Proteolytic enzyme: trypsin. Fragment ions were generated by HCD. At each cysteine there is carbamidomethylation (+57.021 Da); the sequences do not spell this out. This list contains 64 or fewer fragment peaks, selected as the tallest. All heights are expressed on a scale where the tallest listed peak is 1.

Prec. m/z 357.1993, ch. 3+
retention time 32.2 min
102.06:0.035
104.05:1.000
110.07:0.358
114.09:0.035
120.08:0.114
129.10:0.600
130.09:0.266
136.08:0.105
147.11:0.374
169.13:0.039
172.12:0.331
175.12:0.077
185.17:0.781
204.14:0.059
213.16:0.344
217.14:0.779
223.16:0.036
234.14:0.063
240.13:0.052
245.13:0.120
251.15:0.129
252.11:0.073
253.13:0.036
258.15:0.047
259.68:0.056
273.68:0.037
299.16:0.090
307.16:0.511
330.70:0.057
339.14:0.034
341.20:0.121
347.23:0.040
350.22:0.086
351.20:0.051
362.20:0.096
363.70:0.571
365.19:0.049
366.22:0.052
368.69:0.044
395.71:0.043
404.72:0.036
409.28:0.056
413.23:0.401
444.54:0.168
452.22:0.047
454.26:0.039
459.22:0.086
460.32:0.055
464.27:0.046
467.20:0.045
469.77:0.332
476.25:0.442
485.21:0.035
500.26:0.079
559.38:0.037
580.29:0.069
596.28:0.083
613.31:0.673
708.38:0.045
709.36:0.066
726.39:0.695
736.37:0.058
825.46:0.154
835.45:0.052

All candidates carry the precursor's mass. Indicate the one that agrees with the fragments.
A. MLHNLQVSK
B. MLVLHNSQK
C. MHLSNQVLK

B
The counts of b and y ions that match are 6 for A, 12 for B and 2 for C.

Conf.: 0.99
Peak identities:
104.05 Imm-M
185.17 LV-CO internal
217.14 a2
726.39 y6
613.31 y5
129.10 y1-H2O
363.70 y6++
307.16 y5++
476.25 y4
413.23 y7++
147.11 y1
110.07 Imm-H
213.16 LV internal
469.77 y8++
130.09 y1-NH3
825.46 y7
251.15 LH internal
245.13 b2
362.20 y3
459.22 y4-NH3
350.22 VLH internal
596.28 y5-NH3
252.11 HN internal
709.36 y6-NH3
365.19 LHN internal
258.15 y2-NH3
708.38 b6
467.20 HNSQ internal
404.72 y7-NH3++
223.16 LH-CO internal
339.14 HNS internal